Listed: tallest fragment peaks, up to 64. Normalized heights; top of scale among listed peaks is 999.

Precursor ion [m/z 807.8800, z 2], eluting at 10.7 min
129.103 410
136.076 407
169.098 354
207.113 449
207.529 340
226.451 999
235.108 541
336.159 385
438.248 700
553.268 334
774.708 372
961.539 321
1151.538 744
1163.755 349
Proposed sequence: AYTQDQNLQDGPHK
P(correct): 90%
Modifications: none; Theoretical neutral mass: 1613.7434 Da; Precursor mass error: +1.3 ppm; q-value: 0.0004; Observed mass: 1613.745 Da
Fragment matches: 129.10 (y1-H2O) | 136.08 (immonium Y) | 207.11 (a2) | 235.11 (b2) | 336.16 (b3) | 438.25 (y4) | 553.27 (y5) | 1151.54 (y10)

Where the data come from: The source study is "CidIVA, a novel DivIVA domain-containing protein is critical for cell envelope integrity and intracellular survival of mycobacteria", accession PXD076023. Sample details: organism: Mycobacterium smegmatis; material: cell lysate immunoprecipitate; treatment: anti-FLAG pull-down; time: 12 h growth. enzyme=trypsin. The measurements used orbitrap as the mass spectrometer and HCD for fragmentation.